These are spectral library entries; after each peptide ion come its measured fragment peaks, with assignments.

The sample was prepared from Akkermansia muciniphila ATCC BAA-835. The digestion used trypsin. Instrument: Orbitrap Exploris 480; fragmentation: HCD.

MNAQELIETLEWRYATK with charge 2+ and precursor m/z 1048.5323
> 101.0709 / 180 (imm. Q)
> 104.0527 / 212 (imm. M)
> 120.0807 / 434
> 129.1022 / 820 (y1-H2O)
> 136.0756 / 278 (imm. Y)
> 147.1125 / 150 (y1)
> 159.0915 / 318 (imm. W)
> 246.0906 / 550 (b2)
> 248.1614 / 178 (y2)
> 314.1376 / 156
> 317.1276 / 495 (b3)
> 329.1454 / 214 (internal-AQE)
> 334.1541 / 204
> 428.1603 / 158 (b4-NH3)
> 445.1858 / 216 (b4)
> 499.2532 / 148
> 557.1969 / 176 (b5-NH3)
> 574.2292 / 413 (b5)
> 638.3650 / 222 (y5)
> 652.3322 / 147
> 670.2838 / 263 (b6-NH3)
> 684.4091 / 155
> 687.3141 / 339 (b6)
> 727.9208 / 203
> 824.4424 / 494 (y6)
> 866.4862 / 210
> 866.9818 / 417
> 882.4844 / 298
> 890.4647 / 156 (y14^2)
> 891.9717 / 285
> 892.4690 / 359
> 914.5183 / 236
> 915.0146 / 294
> 915.5214 / 376
> 925.9924 / 153 (y15^2)
> 926.4847 / 250
> 953.4904 / 457 (y7)
> 971.5651 / 158
> 1021.0997 / 167
> 1021.5888 / 243
> 1039.5369 / 192 (precursor-H2O^2)
> 1040.0287 / 312 (precursor-NH3^2)
> 1040.5173 / 340
> 1042.5607 / 152
> 1042.9011 / 182
> 1066.5669 / 313 (y8)
> 1078.6122 / 206
> 1128.1624 / 172
> 1128.6451 / 290
> 1161.9739 / 173
> 1162.3120 / 158
> 1162.6412 / 153
> 1167.6123 / 637 (y9)
> 1192.6655 / 275
> 1258.2018 / 196
> 1258.6859 / 570
> 1259.6632 / 306
> 1278.6508 / 183 (y10-H2O)
> 1279.6577 / 213 (y10-H2O M+1)
> 1296.6599 / 999 (y10)
> 1322.7316 / 340
> 1409.7467 / 650 (y11)
> 1522.8236 / 383 (y12)
> 1651.8749 / 197 (y13)
How sure: firm

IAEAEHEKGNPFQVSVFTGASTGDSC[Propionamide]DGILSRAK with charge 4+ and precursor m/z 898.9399
> 120.0808 / 98 (imm. F)
> 129.1020 / 137 (y1-H2O)
> 157.1334 / 134 (a2)
> 185.1285 / 193 (b2)
> 217.1344 / 95
> 267.1090 / 94 (internal-EH)
> 314.1716 / 101 (b3)
> 372.7398 / 129 (y7^2)
> 373.1875 / 163 (internal-PFQ)
> 380.1935 / 106
> 461.2830 / 155 (y4)
> 560.7917 / 132 (y10^2)
> 574.3683 / 223 (y5)
> 648.3221 / 211
> 649.3470 / 119
> 653.8091 / 108 (b12-NH3^2)
> 662.3217 / 266 (b12^2)
> 670.8308 / 120
> 673.3535 / 171
> 697.3392 / 105 (y13^2)
> 717.8378 / 185 (b13-NH3^2)
> 726.3490 / 485 (b13^2)
> 740.8561 / 152 (y14^2)
> 744.4748 / 296 (y7)
> 761.8837 / 94
> 767.3711 / 117 (b14-NH3^2)
> 775.8840 / 389 (b14^2)
> 782.9167 / 115
> 804.8880 / 442 (y16^2)
> 810.3964 / 228 (b15-H2O^2)
> 813.9258 / 132
> 819.3997 / 270 (b15^2)
> 855.4113 / 541 (y17^2)
> 859.5044 / 119 (y8)
> 859.9281 / 187 (b16-H2O^2)
> 868.9357 / 124 (b16^2)
> 889.9626 / 237
> 894.4473 / 101 (precursor-H2O^4)
> 894.6911 / 227 (precursor-NH3^4)
> 894.9406 / 262 (precursor-NH3^4 M+1)
> 924.5043 / 188
> 928.9456 / 937 (y18^2)
> 942.4724 / 97 (b17^2)
> 942.9622 / 94
> 978.4780 / 381 (y19^2)
> 993.4943 / 104
> 1013.4990 / 104
> 1021.9968 / 999 (y20^2)
> 1027.1747 / 101 (y29^3)
> 1033.5447 / 93 (y9)
> 1052.5522 / 122
> 1062.5236 / 170 (y21-H2O^2)
> 1071.5338 / 595 (y21^2)
> 1079.5187 / 304 (b10)
> 1120.5757 / 189 (y10)
> 1127.0463 / 143 (y22-NH3^2)
> 1135.5636 / 383 (y22^2)
> 1292.6206 / 153 (y12)
> 1296.7007 / 95
> 1297.7040 / 192
> 1298.7086 / 223
> 1350.6382 / 110
> 1393.6843 / 105 (y13)
> 1480.7048 / 93 (y14)
How sure: good

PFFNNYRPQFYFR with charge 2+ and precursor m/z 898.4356
> 112.0867 / 43 (imm. R-NH3)
> 120.0806 / 130 (imm. F)
> 129.1019 / 26
> 136.0756 / 47 (imm. Y)
> 158.0923 / 38 (y1-NH3)
> 175.1187 / 434 (y1)
> 217.1333 / 309 (a2)
> 245.1282 / 280 (b2)
> 305.1607 / 75 (y2-NH3)
> 322.1872 / 66 (y2)
> 392.1995 / 77 (b3)
> 468.2256 / 43 (y3-NH3)
> 485.2490 / 58 (y3)
> 506.2390 / 65 (b4)
> 575.2558 / 37
> 582.7857 / 37 (b9^2)
> 588.7977 / 49 (y8^2)
> 603.2544 / 61 (b5-NH3)
> 620.2808 / 43 (b5)
> 632.3154 / 53 (y4)
> 637.3051 / 46 (y9-NH3^2)
> 642.3257 / 26
> 645.8193 / 51 (y9^2)
> 656.3169 / 69 (b10^2)
> 694.3262 / 53 (y10-NH3^2)
> 702.8396 / 38 (y10^2)
> 723.8527 / 34
> 737.8465 / 61 (b11^2)
> 755.3504 / 27 (a6)
> 766.3165 / 31 (b6-NH3)
> 776.3816 / 68 (y11^2)
> 783.3376 / 34 (b6)
> 797.3913 / 26
> 811.3898 / 29 (b12^2)
> 840.4019 / 53 (y6-NH3)
> 849.9130 / 55 (y12^2)
> 850.4044 / 32
> 857.4301 / 560 (y6)
> 868.4240 / 38
> 868.9163 / 50
> 876.4453 / 30
> 877.4288 / 102
> 880.9368 / 28
> 881.4164 / 99
> 889.4420 / 196 (precursor-H2O^2)
> 889.9271 / 999 (precursor-NH3^2)
> 911.4614 / 29
> 922.4217 / 70 (b7-NH3)
> 939.4476 / 205 (b7)
> 996.5045 / 151 (y7-NH3)
> 1159.5649 / 112 (y8-NH3)
> 1164.5637 / 43 (b9)
> 1273.6138 / 104 (y9-NH3)
> 1274.5970 / 34
> 1283.6234 / 31 (a10)
> 1311.6188 / 46 (b10)
> 1387.6556 / 129 (y10-NH3)
> 1474.6917 / 47 (b11)
> 1534.7251 / 135 (y11-NH3)
> 1593.7653 / 76 (a12)
> 1621.7616 / 95 (b12)
> 1639.7805 / 54
> 1640.7423 / 27
> 1681.7845 / 42 (y12-NH3)
How sure: firm